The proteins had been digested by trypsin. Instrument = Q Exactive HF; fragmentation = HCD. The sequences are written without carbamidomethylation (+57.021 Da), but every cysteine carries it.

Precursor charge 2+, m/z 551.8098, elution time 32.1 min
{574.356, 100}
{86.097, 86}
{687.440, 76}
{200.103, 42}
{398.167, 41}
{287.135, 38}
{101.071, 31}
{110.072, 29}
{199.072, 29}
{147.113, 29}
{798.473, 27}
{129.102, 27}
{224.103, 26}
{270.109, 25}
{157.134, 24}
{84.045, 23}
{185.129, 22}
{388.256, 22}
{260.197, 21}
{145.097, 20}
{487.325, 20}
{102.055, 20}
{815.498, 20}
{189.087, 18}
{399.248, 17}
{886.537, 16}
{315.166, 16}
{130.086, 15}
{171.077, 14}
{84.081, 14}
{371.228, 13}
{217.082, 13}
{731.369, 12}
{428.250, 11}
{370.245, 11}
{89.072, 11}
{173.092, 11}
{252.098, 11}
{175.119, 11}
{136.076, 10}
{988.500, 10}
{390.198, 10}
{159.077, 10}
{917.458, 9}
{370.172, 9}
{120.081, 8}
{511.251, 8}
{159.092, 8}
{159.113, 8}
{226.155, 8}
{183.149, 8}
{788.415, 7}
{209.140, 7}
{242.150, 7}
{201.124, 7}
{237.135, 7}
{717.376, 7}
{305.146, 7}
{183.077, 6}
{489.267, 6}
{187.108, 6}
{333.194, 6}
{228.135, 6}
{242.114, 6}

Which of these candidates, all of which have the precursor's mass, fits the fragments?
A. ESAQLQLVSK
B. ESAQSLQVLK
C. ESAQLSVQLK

ESAQLSVQLK (C). Matched b and y fragment ions: 6 for A, 7 for B and 9 for C.

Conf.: 99%
Peak labels: 84.045 -> Imm-E-H2O, 84.081 -> Imm-K-NH3, 86.097 -> Imm-L/I, 101.071 -> Imm-Q, 102.055 -> a1, 129.102 -> y1-H2O, 130.086 -> y1-NH3, 147.113 -> y1, 159.077 -> internal-SA, 159.113 -> internal-SV-CO, 187.108 -> internal-SV, 189.087 -> a2, 199.072 -> b2-H2O, 200.103 -> internal-AQ, 201.124 -> internal-LS, 217.082 -> b2, 228.135 -> internal-VQ, 242.150 -> internal-QL, 260.197 -> y2, 270.109 -> b3-H2O, 287.135 -> internal-SAQ, 315.166 -> internal-SVQ, 370.245 -> y3-H2O, 371.228 -> y3-NH3, 388.256 -> y3, 398.167 -> b4-H2O, 399.248 -> y7-H2O^2, 428.250 -> internal-QLSV, 487.325 -> y4, 511.251 -> b5-H2O, 574.356 -> y5, 687.440 -> y6, 798.473 -> y7-NH3, 815.498 -> y7, 886.537 -> y8